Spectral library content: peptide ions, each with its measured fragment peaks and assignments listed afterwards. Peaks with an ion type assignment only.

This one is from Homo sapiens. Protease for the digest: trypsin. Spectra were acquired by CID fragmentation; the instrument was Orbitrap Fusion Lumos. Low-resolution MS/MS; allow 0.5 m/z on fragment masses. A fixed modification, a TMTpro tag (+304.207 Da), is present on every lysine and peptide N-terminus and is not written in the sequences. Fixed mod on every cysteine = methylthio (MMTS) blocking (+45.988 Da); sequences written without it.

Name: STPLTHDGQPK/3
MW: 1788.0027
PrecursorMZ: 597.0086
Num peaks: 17
392.3 3 b1
451.3 11 y1
452.3 2 y1 13C
493.5 17 y6^2
528.9 33 b7^2
548.4 91 y2
549.4 20 y2 13C
557.5 16 b8^2
591.3 51 parent-H2O^3
621.4 100 b9^2
676.4 3 y3
733.4 14 y4
734.4 3 y4 13C
804.5 13 b5
805.5 4 b5 13C
848.5 9 y5
849.5 3 y5 13C
Probability: 99%